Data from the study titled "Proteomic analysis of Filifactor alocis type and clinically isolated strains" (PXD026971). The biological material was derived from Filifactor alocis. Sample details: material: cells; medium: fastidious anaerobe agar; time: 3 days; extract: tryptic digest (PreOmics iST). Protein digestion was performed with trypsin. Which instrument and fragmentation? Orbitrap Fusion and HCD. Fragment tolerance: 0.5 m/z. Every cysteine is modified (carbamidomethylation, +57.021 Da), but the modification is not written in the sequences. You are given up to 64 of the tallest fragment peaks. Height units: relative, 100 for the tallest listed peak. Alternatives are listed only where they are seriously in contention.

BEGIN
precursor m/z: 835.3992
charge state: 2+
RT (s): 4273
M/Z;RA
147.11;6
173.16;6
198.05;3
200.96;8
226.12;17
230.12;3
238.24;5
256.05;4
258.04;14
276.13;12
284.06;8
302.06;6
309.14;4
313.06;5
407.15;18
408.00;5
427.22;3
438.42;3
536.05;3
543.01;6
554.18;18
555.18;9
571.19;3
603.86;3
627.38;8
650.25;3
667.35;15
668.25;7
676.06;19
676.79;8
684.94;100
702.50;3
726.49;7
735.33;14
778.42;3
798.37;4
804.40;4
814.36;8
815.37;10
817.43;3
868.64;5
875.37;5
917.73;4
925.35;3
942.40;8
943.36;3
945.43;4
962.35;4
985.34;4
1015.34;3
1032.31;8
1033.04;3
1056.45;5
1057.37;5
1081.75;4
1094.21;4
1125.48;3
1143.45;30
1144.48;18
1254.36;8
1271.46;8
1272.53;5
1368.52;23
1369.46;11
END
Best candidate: EATPQSNQFLFMEK 0.99
Modifications: none
Molecular formula: C74H112N18O24S
Precursor error: +1.3 ppm
Backbone bonds with an ion: 12 of 13
Protein: Metallo-beta-lactamase domain protein (HMPREF0389_00954, D6GQH9)
Location: 143-156
Organism: Filifactor alocis
Order not fixed by the main ion series: E1-A2
Peak labels:
ion	m/z
y1	147.11
a2	173.16
b2	200.96
y2-H2O	258.04
y2	276.13
b3-H2O	284.06
b3	302.06
y3	407.15
y3+i	408.00
y4	554.18
y10-H2O²⁺	627.38
y5-NH3	650.25
y5	667.35
y5+i	668.25
y11²⁺	684.94
y12²⁺	735.33
y6	814.36
y7-NH3	925.35
y7	942.40
y7+i	943.36
b9-H2O	985.34
y8	1056.45
y9-H2O	1125.48
y9	1143.45
y9+i	1144.48
y10	1271.46
y10+i	1272.53
y11	1368.52
y11+i	1369.46